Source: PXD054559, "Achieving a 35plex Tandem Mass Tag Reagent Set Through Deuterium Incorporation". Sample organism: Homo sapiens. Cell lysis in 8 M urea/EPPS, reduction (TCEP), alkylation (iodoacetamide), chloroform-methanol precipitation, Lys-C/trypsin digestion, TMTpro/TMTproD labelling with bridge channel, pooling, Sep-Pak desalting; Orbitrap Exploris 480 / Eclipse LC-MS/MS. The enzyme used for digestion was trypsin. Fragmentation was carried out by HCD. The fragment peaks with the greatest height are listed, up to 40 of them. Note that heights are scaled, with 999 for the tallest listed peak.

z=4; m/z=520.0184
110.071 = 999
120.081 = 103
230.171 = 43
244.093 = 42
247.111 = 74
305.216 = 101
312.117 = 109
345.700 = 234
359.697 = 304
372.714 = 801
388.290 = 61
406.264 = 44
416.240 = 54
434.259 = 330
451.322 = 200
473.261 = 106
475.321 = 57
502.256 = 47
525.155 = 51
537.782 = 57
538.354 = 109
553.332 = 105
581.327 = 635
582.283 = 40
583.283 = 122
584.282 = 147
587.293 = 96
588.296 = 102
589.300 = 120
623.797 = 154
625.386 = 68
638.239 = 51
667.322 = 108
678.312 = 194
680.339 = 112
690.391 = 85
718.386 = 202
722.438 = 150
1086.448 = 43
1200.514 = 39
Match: [TMTpro]-EFHLNESGDPSSK[TMTpro] with a sodium ion in place of a proton (+21.982 Da); the site is not settled (high, 90%)
Neutral mass: 2076.044 Da
Peak labels:
m/z 110.071: immonium H
m/z 120.081: immonium F
m/z 244.093: internal-NE
m/z 305.216: tag ion
m/z 359.697: b3^2+
m/z 406.264: a1
m/z 416.240: b4^2+
m/z 434.259: b1
m/z 451.322: y1
m/z 473.261: b5^2+
m/z 502.256: y7^2+
m/z 537.782: b6^2+
m/z 538.354: y2
m/z 553.332: a2
m/z 581.327: b2
m/z 623.797: y9^2+
m/z 625.386: y3
m/z 678.312: b9^2+
m/z 680.339: y10^2+
m/z 690.391: a3
m/z 718.386: b3
m/z 722.438: y4